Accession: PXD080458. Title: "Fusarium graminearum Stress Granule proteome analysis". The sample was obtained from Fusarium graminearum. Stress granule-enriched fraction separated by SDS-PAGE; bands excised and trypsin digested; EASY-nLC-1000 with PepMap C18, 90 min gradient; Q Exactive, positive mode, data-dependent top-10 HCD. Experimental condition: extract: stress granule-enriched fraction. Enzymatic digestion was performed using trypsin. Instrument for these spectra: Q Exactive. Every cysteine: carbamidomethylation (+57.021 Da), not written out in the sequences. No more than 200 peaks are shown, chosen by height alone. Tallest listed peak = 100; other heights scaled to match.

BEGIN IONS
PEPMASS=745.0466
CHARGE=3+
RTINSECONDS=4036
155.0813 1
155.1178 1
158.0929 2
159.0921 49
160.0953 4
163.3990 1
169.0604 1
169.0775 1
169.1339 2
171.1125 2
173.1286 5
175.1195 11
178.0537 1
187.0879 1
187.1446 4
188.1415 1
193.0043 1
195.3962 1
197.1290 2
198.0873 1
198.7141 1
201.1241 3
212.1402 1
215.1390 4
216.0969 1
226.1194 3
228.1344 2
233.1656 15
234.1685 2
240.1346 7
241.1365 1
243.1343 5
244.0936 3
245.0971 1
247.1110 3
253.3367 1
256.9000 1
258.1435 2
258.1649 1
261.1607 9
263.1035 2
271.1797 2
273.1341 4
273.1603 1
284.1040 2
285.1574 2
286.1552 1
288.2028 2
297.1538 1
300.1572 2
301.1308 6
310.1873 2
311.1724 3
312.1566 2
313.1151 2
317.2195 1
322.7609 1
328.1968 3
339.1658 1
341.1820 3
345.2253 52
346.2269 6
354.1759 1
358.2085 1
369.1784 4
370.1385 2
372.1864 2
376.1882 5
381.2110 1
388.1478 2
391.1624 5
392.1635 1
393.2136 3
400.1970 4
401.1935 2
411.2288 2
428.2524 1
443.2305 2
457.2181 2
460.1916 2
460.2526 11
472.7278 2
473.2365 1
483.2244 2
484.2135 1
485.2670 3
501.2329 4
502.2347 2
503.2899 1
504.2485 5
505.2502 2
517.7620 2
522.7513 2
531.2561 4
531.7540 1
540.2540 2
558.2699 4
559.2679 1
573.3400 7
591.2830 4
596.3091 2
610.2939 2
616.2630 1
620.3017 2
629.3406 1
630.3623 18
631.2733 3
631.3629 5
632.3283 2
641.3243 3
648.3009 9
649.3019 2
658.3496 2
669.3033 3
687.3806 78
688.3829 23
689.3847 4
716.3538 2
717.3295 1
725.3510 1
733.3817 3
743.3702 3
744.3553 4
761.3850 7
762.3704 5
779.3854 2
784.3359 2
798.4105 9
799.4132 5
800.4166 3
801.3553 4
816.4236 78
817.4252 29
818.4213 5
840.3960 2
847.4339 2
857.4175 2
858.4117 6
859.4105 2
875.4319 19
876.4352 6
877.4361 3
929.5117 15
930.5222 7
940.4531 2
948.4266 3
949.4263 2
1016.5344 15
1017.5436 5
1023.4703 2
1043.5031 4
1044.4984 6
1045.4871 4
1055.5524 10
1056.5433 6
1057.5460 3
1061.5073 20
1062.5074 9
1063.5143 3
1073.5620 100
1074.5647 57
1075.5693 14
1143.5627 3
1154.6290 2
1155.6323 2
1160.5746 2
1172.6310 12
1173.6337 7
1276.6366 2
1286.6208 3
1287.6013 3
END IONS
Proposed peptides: {"IFDQSGINWVGSIEGGLDGLR": "99%"}
Modifications: none
Chemical formula: C99H153N27O32
Share of listed intensity explained: 82%
Bond coverage: 19 of 20
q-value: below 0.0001
Precursor neutral mass: 2232.118 Da
Residues the ladder does not order: I1-F2
Assigned peaks:
175.12 y1
288.20 y2
345.23 y3
460.25 y4
573.34 y5
630.36 y6
687.38 y7
816.42 y8
929.51 y9
1016.53 y10
1073.56 y11
1172.63 y12
261.16 b2
376.19 b3
504.25 b4
591.28 b5
648.30 b6
761.39 b7
875.43 b8
1061.51 b9
1160.57 b10
158.09 y1-17
271.18 y2-17
328.20 y3-17
443.23 y4-17
798.41 y8-18
1055.55 y11-18
1154.63 y12-18
631.27 b6-17
743.37 b7-18
857.42 b8-18
1043.50 b9-18
1286.62 b12-18
1287.60 b12-17
233.17 a2
620.30 a6
847.43 a8
171.11 internal GI
173.13 internal SI-28
198.09 internal QS-18
201.12 internal SI
215.14 internal IE-28
216.10 internal QS
228.13 internal IN
240.13 internal SGI-18
243.13 internal IE
244.09 internal DQ
258.14 internal SGI
263.10 internal FD
273.13 internal NW-28
285.16 internal GIN
286.16 internal WV
300.16 internal IEG
301.13 internal NW
372.19 internal SGIN
388.15 internal DQSG
391.16 internal FDQ
400.20 internal NWV
457.22 internal NWVG
159.09 imm(W)
160.10 imm(W) iso1
234.17 a2 iso1
241.14 internal SGI-18 iso1
245.10 internal DQ iso1
346.23 y3 iso1
392.16 internal FDQ iso1
505.25 b4 iso1
631.36 y6 iso1
649.30 b6 iso1
688.38 y7 iso1
689.38 y7 iso2
799.41 y8-18 iso1
800.42 y8-18 iso2
817.43 y8 iso1
818.42 y8 iso2
876.44 b8 iso1
877.44 b8 iso2
930.52 y9 iso1
1017.54 y10 iso1
1062.51 b9 iso1
1063.51 b9 iso2
1074.56 y11 iso1
1075.57 y11 iso2
1155.63 y12-18 iso1
1173.63 y12 iso1